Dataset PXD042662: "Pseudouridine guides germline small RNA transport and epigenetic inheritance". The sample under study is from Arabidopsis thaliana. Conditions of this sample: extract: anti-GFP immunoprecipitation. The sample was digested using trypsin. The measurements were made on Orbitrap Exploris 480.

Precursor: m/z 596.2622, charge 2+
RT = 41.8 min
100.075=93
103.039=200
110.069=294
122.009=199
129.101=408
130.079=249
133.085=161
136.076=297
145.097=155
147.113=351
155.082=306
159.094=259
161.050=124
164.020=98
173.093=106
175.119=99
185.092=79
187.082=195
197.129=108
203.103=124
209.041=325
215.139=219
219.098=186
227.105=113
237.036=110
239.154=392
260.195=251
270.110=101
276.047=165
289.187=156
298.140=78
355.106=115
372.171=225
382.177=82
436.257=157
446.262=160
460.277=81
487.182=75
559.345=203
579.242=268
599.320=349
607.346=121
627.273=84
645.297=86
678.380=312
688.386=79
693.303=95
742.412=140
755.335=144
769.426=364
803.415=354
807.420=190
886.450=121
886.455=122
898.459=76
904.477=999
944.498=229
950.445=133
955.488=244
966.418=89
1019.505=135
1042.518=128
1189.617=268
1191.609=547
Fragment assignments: 147.113 y1 +K; 289.187 y3 +AA; 436.257 y4 +F; 599.320 y5 +Y; 769.426 y7 +GI; 898.459 y8 +E; 955.488 y9 +G; 1042.518 y10 +S; 237.036 b2 +C(+45.99)S; 129.101 y1-H2O; 276.047 b3-H2O; 122.009 a1; 209.041 a2; 382.177 internal YFA; 136.076 Imm-Y
Match: C(+45.99)SGEGIYFAAK [0.99]
Formula: C52H78N12O16S2; Theoretical neutral mass: 1190.5100 Da; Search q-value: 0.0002; Protein match: Geranylgeranyl diphosphate reductase, chloroplastic (CHLP, Q9CA67); Observed mass: 1190.510 Da